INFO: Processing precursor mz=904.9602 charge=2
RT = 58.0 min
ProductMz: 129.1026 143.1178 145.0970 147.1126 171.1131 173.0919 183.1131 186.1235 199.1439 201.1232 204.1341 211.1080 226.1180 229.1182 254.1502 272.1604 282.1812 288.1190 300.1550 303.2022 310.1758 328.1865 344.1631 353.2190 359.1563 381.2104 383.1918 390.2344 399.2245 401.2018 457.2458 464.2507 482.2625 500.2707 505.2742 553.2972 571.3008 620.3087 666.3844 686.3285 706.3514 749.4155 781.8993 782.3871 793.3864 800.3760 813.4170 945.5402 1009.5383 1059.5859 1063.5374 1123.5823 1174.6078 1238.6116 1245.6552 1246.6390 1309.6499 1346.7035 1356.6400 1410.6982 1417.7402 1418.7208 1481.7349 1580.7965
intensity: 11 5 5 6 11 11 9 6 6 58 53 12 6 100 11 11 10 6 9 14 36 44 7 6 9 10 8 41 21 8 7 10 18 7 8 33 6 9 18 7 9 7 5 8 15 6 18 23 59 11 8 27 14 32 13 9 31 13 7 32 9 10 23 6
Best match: EVVATADNPVM(+15.99)LYSVGK
Est. probability: 0.99
Modified residues: oxidation on M11; Chemical formula: C79H129N19O27S; Calculated monoisotopic mass: 1807.9026 Da; Explained intensity: 85%; Backbone bonds with an ion: 14 of 16; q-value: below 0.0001; Species: Paracoccus denitrificans; Measured neutral mass: 1807.906 Da; Residues whose order the peaks leave open: E1-V2, P9-V10
Annotated peaks: 147.1126 [y1], 204.1341 [y2], 303.2022 [y3], 390.2344 [y4], 553.2972 [y5], 666.3844 [y6], 813.4170 [y7], 1009.5383 [y9], 505.2742 [y9²⁺], 1123.5823 [y10], 1238.6116 [y11], 1309.6499 [y12], 1410.6982 [y13], 1481.7349 [y14], 1580.7965 [y15], 229.1182 [b2], 328.1865 [b3], 399.2245 [b4], 500.2707 [b5], 686.3285 [b7], 800.3760 [b8], 129.1026 [y1-H2O], 186.1235 [y2-H2O], 749.4155 [y7-CH4SO], 945.5402 [y9-CH4SO], 1059.5859 [y10-CH4SO], 1174.6078 [y11-CH4SO], 1417.7402 [y14-CH4SO], 781.8993 [y15-H2O²⁺], 782.3871 [y15-NH3²⁺], 211.1080 [b2-H2O], 310.1758 [b3-H2O], 381.2104 [b4-H2O], 482.2625 [b5-H2O], 201.1232 [a2], 143.1178 [internal VA-CO], 145.0970 [internal AT-CO], 171.1131 [internal VA], 173.0919 [internal AT], 199.1439 [internal VV], 254.1502 [internal VAT-H2O], 272.1604 [internal VAT], 288.1190 [internal TAD], 344.1631 [internal PVM(+15.99)], 359.1563 [internal ATAD], 457.2458 [internal PVM(+15.99)L], 620.3087 [internal PVM(+15.99)LY]

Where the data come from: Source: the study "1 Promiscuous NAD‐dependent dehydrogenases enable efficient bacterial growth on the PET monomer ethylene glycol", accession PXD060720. Biological source: Paracoccus denitrificans SD1. Sample details: material: cells. Enzyme: trypsin. The spectra come from Orbitrap Exploris 480, and fragmentation was by HCD.